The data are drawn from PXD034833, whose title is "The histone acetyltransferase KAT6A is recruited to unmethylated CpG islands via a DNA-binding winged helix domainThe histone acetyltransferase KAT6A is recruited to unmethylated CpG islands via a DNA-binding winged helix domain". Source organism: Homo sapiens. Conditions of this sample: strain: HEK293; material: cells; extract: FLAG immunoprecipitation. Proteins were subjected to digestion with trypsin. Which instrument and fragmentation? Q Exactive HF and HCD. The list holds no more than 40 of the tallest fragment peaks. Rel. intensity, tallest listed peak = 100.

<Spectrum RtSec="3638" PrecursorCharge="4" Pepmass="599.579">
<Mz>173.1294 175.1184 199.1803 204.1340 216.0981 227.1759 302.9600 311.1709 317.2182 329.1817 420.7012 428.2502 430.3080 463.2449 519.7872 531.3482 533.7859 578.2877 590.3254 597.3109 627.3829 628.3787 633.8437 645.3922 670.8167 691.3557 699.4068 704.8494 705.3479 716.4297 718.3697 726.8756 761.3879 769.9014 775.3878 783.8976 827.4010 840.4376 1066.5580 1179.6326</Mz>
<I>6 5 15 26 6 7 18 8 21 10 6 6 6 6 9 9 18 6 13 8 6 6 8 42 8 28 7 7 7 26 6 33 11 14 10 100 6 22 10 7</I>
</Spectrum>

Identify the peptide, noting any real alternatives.
ILSDRVASSHISDANLANTIIGK - 99%

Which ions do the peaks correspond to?
199.1803 → a2
204.1340 → y2
216.0981 → NT internal
227.1759 → b2
311.1709 → NTI-H2O internal
317.2182 → y3
329.1817 → NTI internal
531.3482 → y5
533.7859 → b10^2
590.3254 → b11^2
627.3829 → y6-H2O
633.8437 → b12^2
645.3922 → y6
691.3557 → b13^2
699.4068 → y7-NH3
716.4297 → y7
726.8756 → b14^2
775.3878 → b15-NH3^2
783.8976 → b15^2
840.4376 → b16^2
1066.5580 → b10

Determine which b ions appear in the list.
b2, b10, b11, b12, b13, b14, b15 and b16.

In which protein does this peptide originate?
Spindlin-2A (SPIN2A, Q99865), residues 109 to 131 (not unique: other genes encoding it, 1).